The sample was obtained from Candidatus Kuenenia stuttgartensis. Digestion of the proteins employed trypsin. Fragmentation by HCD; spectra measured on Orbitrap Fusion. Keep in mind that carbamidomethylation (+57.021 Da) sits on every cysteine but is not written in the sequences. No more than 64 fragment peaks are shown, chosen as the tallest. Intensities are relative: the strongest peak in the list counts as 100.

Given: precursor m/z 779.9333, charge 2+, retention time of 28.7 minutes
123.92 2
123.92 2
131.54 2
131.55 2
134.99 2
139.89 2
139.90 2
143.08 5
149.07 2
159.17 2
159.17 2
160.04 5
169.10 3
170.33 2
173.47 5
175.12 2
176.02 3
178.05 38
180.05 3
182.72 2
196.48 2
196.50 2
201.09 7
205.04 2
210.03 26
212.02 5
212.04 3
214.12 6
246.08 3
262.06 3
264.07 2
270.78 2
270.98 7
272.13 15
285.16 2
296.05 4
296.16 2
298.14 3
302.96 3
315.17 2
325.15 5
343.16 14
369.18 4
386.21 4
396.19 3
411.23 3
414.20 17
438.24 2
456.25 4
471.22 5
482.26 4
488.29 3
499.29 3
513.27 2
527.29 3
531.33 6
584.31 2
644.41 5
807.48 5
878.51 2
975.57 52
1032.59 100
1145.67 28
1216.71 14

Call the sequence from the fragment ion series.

Given a precursor m/z of 779.9333 and a charge of 2+, the neutral mass equals 1557.852 Da.

y series from the C-terminal end, starting value H2O + H+ (19.018):
y1 175.12: +156.10 = R
y 531.33: +356.21 = a gap of unknown composition
y 644.41: +113.08 = L/I
y 807.48: +163.07 = Y
y 878.51: +71.03 = A
y 975.57: +97.06 = P
y 1032.59: +57.02 = G
y 1145.67: +113.08 = L/I
y 1216.71: +71.04 = A
Intact peptide (MH+) less the final y ion: 342.15 = a gap of unknown composition

Here is the b series, read from the N-terminus and starting from a proton (1.007):
b2 143.08: +142.07 = a mass that would fit A + A
b3 214.12: +71.04 = A
b4 343.16: +129.04 = E
b5 414.20: +71.04 = A
b6 527.29: +113.09 = L/I
b7 584.31: +57.02 = G

Putting the steps together: [142.07 Da]AEALGPAYL[356.21 Da]R. This is not a full sequence. Any L could be I.

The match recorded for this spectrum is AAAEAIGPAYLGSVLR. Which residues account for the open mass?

The gap of 142.07 is AA, calculated 142.074.
The gap of 356.21 is GSVL, calculated 356.206.
Calculated mass 1557.851 Da; observed 1557.852 Da.

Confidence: 0.99
Peak annotations: b2 143.08; PA internal 169.10; y1 175.12; AE internal 201.09; b3 214.12; AAE internal 272.13; a4 315.17; b4-H2O 325.15; b4 343.16; a5 386.21; b5-H2O 396.19; b5 414.20; y9++ 488.29; a6 499.29; b6 527.29; y5 531.33; b7 584.31; y6 644.41; y7 807.48; y8 878.51; y9 975.57; y10 1032.59; y11 1145.67; y12 1216.71